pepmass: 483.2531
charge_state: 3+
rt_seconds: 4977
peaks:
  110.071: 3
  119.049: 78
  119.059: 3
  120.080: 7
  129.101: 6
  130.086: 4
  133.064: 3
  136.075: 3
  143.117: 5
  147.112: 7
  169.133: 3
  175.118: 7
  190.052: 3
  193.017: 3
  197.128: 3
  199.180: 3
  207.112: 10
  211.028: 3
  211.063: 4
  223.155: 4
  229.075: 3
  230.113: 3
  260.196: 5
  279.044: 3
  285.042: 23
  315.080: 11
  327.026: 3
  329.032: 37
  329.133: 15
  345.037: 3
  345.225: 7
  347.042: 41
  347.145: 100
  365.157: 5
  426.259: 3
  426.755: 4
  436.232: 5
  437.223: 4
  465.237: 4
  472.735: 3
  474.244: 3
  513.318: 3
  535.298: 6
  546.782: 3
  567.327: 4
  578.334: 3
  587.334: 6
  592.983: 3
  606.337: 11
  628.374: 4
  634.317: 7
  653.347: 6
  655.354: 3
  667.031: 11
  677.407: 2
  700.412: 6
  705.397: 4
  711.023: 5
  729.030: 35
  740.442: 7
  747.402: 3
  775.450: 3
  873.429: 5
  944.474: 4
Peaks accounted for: 175.118: y1, 345.225: y3, 653.347: y7, 873.429: y9, 437.223: y9^2, 944.474: y10, 472.735: y10^2, 207.112: a2, 110.071: H immonium, 120.080: F immonium, 136.075: Y immonium
ID: SFGIVAGYGGHGIGR (0.90)
Modified residues: none
Theoretical neutral mass: 1446.7368 Da
Matched intensity: 10%
Cleavages seen: 5 of 14
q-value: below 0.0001
From protein: Methionine aminopeptidase 1 (map-1, P9WK21)
Taxon: Mycobacterium tuberculosis
Residues the ladder does not order: S1-V5, G7-Y8, G9-G12, I13-G14

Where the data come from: The material is from Mycobacterium tuberculosis H37Rv. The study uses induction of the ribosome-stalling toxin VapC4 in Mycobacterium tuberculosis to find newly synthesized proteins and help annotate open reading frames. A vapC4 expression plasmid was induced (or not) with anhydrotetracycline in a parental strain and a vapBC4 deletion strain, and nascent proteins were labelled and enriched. The enzyme used for digestion was trypsin. The data come from Orbitrap Eclipse.